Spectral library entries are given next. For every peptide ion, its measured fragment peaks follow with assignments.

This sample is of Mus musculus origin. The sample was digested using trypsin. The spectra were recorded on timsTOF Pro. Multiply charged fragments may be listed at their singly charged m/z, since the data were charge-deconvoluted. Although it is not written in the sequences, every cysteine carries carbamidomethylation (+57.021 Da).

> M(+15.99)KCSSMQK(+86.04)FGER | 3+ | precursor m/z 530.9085
276.138 22 b2
288.131 30
304.160 23 y2
326.150 25
361.182 65 y3
361.697 46 y5^2
362.136 32 b6-H2O^2
362.635 66
371.643 32
373.137 27
417.656 44
420.161 15
421.174 34
435.674 103
464.721 25
479.720 40
484.235 28
492.253 30
502.571 50
509.268 42
510.249 41
518.904 44
523.208 32 b4
526.235 85
534.758 31 y8^2
542.131 54
543.239 62
602.276 30
610.243 35 b5
614.267 24
616.276 38
616.766 35
635.779 32 b10-NH3^2
644.278 26 b10^2
650.284 32
658.802 31
659.265 27
689.344 27
704.356 21
708.805 18 b11^2
718.859 39
722.381 288 y5
723.272 17 b6-H2O
726.375 38
741.268 118 b6
808.331 25
824.380 19
834.439 21
850.446 158 y6
851.462 29
871.337 16
886.357 87
889.347 23
981.480 23 y7
1015.500 234
1047.450 44
1055.468 72 a8
1065.448 118 b8-H2O
1083.463 226 b8
1102.455 16
1573.692 159
1590.713 999 prec
1590.942 16
1593.611 15
Match confidence: fairly confident